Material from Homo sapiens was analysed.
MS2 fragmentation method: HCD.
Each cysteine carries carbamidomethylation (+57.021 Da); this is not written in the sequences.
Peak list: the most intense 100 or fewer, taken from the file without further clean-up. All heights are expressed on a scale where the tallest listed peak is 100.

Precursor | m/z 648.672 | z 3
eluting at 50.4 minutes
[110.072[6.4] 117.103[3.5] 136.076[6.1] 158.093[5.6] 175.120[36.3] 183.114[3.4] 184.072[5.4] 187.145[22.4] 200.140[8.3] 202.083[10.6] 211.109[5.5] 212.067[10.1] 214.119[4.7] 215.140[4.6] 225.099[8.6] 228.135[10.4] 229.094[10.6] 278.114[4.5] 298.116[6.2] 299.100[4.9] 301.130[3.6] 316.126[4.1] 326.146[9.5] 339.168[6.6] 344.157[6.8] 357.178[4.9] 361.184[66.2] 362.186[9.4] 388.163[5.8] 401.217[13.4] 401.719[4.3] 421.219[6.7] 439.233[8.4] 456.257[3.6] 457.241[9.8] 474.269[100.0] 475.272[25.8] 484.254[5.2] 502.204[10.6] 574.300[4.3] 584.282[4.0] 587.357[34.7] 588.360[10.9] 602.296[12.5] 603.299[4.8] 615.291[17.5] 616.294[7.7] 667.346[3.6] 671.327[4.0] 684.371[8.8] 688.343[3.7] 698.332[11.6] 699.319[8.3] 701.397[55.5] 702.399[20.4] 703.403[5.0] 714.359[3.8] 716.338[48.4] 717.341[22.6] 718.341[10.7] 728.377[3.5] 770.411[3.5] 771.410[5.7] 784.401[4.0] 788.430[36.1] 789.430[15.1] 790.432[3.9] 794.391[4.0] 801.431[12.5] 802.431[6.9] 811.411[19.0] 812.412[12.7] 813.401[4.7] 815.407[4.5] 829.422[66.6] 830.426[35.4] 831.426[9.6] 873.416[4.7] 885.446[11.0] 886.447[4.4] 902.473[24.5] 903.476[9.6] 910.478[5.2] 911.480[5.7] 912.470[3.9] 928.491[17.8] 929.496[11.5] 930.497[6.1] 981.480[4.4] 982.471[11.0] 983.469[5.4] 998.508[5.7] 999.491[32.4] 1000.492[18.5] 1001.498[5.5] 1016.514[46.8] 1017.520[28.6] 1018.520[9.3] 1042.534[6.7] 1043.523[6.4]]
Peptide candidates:
1) TLSHYNIVNNSNILGER (confident, 99%)
Modifications: none | Chemical formula: C83H134N26O28 | Calculated mass: 1942.9861 Da | Backbone bonds with an ion: 13 of 16 | Protein: Medium-chain acyl-CoA ligase ACSF2, mitochondrial (ACSF2, Q96CM8) | Position in protein: 274-290 | Protein's organism: Homo sapiens | Residues whose order the peaks leave open: T1-L2, S3-H4, G15-E16
Ion assignments: 474.269 (y4), 829.422 (b7), 361.184 (y3), 701.397 (y6), 716.338 (b6), 1016.514 (y9), 175.120 (y1), 788.430 (y7), 830.426 (b7 M+1), 587.357 (y5), 999.491 (y9-17), 1017.520 (y9 M+1), 475.272 (y4 M+1), 902.473 (y8), 717.341 (b6 M+1), 187.145 (a2), 702.399 (y6 M+1), 811.411 (b7-18), 1000.492 (y9-17 M+1), 928.491 (b8), 789.430 (y7 M+1), 812.412 (b7-18 M+1), 801.431 (a7), 602.296 (b5), 698.332 (b6-18), 929.496 (b8 M+1), 885.446 (b16^2+), 588.360 (y5 M+1), 718.341 (b6 M+2), 229.094 (internal NN), 202.083 (internal NS), 502.204 (internal SHYN), 228.135 (internal NI), 457.241 (y4-17), 903.476 (y8 M+1), 831.426 (b7 M+2), 362.186 (y3 M+1), 1018.520 (y9 M+2), 684.371 (y6-17), 225.099 (internal SH), 439.233 (b4), 699.319 (b6-17), 200.140 (internal NI-28), 802.431 (a7 M+1), 344.157 (y3-17), 421.219 (b4-18), 1042.534 (b9), 110.072 (imm H), 298.116 (internal NNS-18), 136.076 (imm Y), 930.497 (b8 M+2), 388.163 (internal SHY), 771.410 (y7-17), 998.508 (y9-18), 911.480 (b8-18 M+1), 158.093 (y1-17), 1001.498 (y9-17 M+2), 184.072 (internal NS-18), 910.478 (b8-18), 703.403 (y6 M+2), 603.299 (b5 M+1), 214.119 (internal VN), 813.401 (y14-17^2+), 215.140 (b2), 278.114 (internal YN), 574.300 (a5), 316.126 (internal NNS), 584.282 (b5-18), 790.432 (y7 M+2), 688.343 (a6), 456.257 (y4-18), 301.130 (internal HY), 770.411 (y7-18)